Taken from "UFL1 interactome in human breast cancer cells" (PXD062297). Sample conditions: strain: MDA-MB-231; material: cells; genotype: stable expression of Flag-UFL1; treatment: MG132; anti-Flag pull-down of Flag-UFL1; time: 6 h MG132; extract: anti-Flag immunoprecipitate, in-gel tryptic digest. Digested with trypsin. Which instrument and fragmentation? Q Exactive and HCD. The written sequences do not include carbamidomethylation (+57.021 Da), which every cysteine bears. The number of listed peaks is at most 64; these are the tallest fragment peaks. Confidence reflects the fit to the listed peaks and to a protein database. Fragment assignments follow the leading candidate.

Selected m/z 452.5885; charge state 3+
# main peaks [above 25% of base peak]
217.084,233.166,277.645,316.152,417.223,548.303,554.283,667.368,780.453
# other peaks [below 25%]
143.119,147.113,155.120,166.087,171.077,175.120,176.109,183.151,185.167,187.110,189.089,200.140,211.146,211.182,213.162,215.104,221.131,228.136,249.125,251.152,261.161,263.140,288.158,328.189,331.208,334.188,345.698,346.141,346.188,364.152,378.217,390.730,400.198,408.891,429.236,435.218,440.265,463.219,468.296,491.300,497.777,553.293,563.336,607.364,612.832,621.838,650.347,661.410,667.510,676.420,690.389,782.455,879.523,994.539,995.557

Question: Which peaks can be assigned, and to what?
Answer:
- 175.120: y1
- 185.167: internal VL-CO
- 187.110: internal DV-CO
- 189.089: internal TD-CO
- 213.162: internal VL
- 215.104: internal DV
- 217.084: internal TD
- 221.131: internal FT-CO
- 233.166: a2
- 249.125: internal FT
- 251.152: internal LH
- 261.161: b2
- 277.645: y5²⁺
- 316.152: internal TDV
- 328.189: internal DVL
- 334.188: y6²⁺
- 346.141: internal FTD-H2O
- 346.188: y3
- 364.152: internal FTD
- 390.730: y7²⁺
- 400.198: y4-NH3
- 417.223: y4
- 429.236: internal TDVL
- 440.265: y8²⁺
- 463.219: internal FTDV
- 497.777: y9²⁺
- 548.303: y10²⁺
- 554.283: y5
- 612.832: y11-H2O²⁺
- 621.838: y11²⁺
- 650.347: y6-NH3
- 667.368: y6
- 780.453: y7
- 879.523: y8

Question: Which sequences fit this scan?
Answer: LFTDVLLHAGNR (0.99)